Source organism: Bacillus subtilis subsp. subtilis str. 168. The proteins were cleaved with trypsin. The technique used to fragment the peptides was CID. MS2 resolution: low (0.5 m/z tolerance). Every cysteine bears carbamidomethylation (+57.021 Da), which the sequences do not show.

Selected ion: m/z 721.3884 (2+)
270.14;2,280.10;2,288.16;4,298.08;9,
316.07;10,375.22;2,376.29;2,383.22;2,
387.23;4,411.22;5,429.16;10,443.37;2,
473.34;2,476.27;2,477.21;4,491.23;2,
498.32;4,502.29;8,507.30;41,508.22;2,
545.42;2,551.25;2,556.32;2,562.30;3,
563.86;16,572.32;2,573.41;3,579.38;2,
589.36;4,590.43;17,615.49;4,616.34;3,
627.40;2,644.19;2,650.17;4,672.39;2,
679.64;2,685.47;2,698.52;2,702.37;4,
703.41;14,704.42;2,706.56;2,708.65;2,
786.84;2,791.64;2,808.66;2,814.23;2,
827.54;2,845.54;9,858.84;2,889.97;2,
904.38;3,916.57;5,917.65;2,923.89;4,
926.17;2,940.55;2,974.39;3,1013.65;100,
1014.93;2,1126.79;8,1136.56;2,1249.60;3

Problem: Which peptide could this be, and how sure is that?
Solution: {"EWLPAETLDVIR": "99%"}

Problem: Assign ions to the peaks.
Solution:
  387.23 y3 +VIR
  502.29 y4 +D
  615.49 y5 +L
  845.54 y7 +ET
  916.57 y8 +A
  1013.65 y9 +P
  507.30 y9 2+
  563.86 y10 2+ +L
  316.07 b2 +EW
  429.16 b3 +L
  940.55 b8
  270.14 y2-H2O
  298.08 b2-H2O
  411.22 b3-H2O
  579.38 b5-H2O
  1249.60 b11-H2O
  917.65 y8 13C

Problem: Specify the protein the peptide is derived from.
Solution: Isocitrate dehydrogenase [NADP] (icd, P39126), residues 73 to 84.

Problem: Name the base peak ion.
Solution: Ion y9 is the peak at m/z 1013.65: the last 9 residues (PAETLDVIR), charge 1+.

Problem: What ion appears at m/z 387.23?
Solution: It is y3 at m/z 387.23: the last 3 residues (VIR), charge 1+.

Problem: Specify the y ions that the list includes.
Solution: y3, y4, y5, y7, y8, y9 and y10.